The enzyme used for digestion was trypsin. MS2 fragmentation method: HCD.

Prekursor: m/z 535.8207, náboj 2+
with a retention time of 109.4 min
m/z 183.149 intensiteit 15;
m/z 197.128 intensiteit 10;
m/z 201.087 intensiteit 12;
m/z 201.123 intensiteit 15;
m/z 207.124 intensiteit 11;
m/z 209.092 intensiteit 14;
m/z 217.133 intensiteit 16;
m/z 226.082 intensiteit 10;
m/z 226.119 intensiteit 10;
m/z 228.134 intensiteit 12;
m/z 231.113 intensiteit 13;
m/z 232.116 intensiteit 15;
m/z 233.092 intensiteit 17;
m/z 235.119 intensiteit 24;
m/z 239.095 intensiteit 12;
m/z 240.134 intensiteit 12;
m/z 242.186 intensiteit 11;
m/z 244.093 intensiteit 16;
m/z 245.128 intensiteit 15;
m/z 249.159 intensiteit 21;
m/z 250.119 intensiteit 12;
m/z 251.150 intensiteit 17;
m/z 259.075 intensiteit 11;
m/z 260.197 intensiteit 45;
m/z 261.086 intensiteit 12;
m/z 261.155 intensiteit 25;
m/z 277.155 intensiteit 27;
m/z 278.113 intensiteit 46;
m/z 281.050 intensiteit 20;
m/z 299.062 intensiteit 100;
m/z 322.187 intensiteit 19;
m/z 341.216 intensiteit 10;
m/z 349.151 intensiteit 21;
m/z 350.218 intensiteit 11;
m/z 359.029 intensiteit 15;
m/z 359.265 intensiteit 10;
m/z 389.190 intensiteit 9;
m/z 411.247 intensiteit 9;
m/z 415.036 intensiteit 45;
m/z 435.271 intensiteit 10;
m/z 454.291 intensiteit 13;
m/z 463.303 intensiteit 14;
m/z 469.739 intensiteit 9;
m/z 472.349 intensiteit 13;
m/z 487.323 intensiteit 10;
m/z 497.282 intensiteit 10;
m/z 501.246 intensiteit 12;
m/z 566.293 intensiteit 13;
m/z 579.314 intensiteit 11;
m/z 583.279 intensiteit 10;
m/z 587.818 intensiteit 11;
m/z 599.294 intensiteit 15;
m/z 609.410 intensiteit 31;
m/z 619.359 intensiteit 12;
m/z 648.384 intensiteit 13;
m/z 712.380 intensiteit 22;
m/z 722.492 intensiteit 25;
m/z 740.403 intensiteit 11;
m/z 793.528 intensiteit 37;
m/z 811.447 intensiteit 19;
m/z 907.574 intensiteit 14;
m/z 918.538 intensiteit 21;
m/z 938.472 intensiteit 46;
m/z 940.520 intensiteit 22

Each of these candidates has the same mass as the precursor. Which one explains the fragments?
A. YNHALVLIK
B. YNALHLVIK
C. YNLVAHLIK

Option B. Ion types: b and y; matched: 8 for A, 13 for B and 6 for C.

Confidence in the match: 99%
Matched peaks: 260.197 (y2), 359.265 (y3), 472.349 (y4), 609.410 (y5), 722.492 (y6), 793.528 (y7), 907.574 (y8), 454.291 (y8 2+), 278.113 (b2), 349.151 (b3), 599.294 (b5), 712.380 (b6), 811.447 (b7), 242.186 (y2-H2O), 261.086 (b2-NH3), 250.119 (a2), 322.187 (internal ALH), 350.218 (internal HLV), 435.271 (internal ALHL), 463.303 (internal LHLV)